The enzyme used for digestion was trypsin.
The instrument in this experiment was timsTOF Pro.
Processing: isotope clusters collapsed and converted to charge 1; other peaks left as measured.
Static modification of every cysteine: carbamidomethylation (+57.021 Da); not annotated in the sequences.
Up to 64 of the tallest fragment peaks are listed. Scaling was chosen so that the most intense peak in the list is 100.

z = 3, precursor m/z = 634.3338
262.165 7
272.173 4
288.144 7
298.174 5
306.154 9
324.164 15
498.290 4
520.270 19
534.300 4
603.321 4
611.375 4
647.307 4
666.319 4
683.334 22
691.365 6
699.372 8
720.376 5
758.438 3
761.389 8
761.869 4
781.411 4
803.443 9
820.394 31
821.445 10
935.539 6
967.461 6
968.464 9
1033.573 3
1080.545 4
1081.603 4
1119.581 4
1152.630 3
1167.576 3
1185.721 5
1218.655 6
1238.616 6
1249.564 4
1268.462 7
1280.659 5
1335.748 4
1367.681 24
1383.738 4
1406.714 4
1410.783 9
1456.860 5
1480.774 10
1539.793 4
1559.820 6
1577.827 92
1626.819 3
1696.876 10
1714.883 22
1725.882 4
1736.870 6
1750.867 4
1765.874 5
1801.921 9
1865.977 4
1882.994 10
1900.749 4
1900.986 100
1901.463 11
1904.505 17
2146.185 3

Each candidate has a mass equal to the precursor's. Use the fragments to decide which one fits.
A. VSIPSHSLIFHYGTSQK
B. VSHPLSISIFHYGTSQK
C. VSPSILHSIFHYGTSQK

Candidate B: VSHPLSISIFHYGTSQK. The number of matched b and y ions is 14 for A, 20 for B and 14 for C.

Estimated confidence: 99%
Peak identities: 298.174 PLS internal | 306.154 b3-H2O | 324.164 b3 | 498.290 PLSIS internal | 520.270 y5 | 534.300 b5 | 603.321 b6-H2O | 611.375 PLSISI internal | 683.334 y6 | 691.365 b12^2 | 761.389 b14-H2O^2 | 803.443 b8-H2O | 820.394 y7 | 821.445 b8 | 967.461 y8 | 1080.545 y9 | 1081.603 b10 | 1167.576 y10 | 1218.655 b11 | 1280.659 y11 | 1367.681 y12 | 1480.774 y13 | 1539.793 b14 | 1559.820 y14-H2O | 1577.827 y14 | 1626.819 b15 | 1696.876 y15-H2O | 1714.883 y15 | 1736.870 b16-H2O | 1801.921 y16 | 1900.986 precursor